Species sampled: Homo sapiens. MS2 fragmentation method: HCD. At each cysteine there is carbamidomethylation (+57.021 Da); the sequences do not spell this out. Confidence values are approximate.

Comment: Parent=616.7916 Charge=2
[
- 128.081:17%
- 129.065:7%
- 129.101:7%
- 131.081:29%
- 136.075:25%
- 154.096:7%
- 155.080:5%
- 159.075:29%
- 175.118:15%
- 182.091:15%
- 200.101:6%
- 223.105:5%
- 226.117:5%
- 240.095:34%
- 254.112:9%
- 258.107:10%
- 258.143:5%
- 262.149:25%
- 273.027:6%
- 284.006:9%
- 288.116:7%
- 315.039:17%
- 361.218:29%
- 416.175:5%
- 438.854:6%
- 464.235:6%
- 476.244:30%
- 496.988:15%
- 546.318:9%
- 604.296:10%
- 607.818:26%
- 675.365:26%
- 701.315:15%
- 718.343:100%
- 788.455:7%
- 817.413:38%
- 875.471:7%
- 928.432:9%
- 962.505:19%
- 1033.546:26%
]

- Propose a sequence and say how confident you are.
  SAEQVNQDVSR
Confidence: 0.99

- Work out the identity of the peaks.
  m/z 175.118: y1
m/z 262.149: y2
m/z 361.218: y3
m/z 476.244: y4
m/z 604.296: y5
m/z 718.343: y6
m/z 817.413: y7
m/z 159.075: b2
m/z 288.116: b3
m/z 416.175: b4
m/z 701.315: y6-NH3
m/z 928.432: y8-NH3
m/z 464.235: y8-H2O(2+)
m/z 131.081: a2
m/z 240.095: internal-EQ-H2O
m/z 258.107: internal-EQ

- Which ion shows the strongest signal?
  m/z 718.343: y6, the last 6 residues (NQDVSR), charge 1+.